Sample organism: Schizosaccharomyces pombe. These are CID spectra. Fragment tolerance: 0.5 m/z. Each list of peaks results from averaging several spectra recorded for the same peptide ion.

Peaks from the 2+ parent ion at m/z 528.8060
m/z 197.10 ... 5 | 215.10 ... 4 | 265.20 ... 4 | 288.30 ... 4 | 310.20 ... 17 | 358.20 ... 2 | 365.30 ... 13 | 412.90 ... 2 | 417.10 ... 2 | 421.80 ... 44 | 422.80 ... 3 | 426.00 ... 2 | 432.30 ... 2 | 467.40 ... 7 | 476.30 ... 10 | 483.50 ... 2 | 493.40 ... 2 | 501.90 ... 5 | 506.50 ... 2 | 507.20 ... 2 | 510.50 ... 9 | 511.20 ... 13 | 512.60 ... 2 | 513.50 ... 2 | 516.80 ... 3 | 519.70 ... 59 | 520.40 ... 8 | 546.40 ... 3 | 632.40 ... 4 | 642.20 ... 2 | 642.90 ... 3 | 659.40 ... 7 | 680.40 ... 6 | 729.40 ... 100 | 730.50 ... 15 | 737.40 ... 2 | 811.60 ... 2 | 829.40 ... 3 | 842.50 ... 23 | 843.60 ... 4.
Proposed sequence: LTLPSQELR
Probability correct: 99%
Alternatives: n/a
Chemical formula: C46H81N13O15
Cleavages seen: 4 of 8
From protein: Uncharacterized RNA-binding protein C126.11c (SPCC126.11c, O94403)
Identified fragments: y2+ +LR (288.30); y5+ +SQE (632.40); y6+ +P (729.40); y6++ (365.30); y7+ +L (842.50); y7++ (421.80); b2+ +LT (215.10); b2-H2O+ (197.10); b3-H2O+ (310.20); p-H2O++ (519.70); y6+ isotope (730.50); y7+ isotope (843.60)